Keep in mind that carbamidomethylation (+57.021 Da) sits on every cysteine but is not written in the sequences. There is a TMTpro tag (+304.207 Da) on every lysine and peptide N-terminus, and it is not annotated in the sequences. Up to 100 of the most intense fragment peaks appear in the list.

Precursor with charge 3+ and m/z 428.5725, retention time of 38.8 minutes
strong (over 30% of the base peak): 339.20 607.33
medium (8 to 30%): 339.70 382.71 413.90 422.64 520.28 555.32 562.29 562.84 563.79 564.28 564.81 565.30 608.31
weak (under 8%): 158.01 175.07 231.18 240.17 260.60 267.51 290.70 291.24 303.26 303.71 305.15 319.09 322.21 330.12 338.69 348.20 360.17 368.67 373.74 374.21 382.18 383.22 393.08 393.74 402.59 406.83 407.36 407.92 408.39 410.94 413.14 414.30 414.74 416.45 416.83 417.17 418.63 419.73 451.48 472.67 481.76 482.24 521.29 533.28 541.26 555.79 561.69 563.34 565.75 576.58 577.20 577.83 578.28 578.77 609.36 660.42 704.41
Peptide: RTDSPTFR [very high, 99%]
Mods: only the fixed ones
Calculated mass: 1282.6954 Da
Precursor mass error: +0.2 ppm
Matched intensity: 47%
Cleavages seen: 5 of 7
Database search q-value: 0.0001
Species: Streptomyces formicae
Observed mass: 1282.696 Da
Order not fixed by the main ion series: R1-T2, P5-T6
Matched peaks:
339.20 → b3++
607.33 → y5
520.28 → y4
555.32 → b7++
562.29 → b2
382.71 → b4++
608.31 → y5 isotope
481.76 → b6++
521.29 → y4 isotope
175.07 → y1

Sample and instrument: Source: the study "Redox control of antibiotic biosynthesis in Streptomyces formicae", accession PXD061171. The biological material was derived from Streptomyces formicae. Sample conditions: material: whole-cell biomass; medium: SFM agar; time: 5 days growth. The digesting enzyme was trypsin. Note that the data were acquired on Orbitrap Eclipse with CID fragmentation. Fragment tolerance: 0.5 m/z.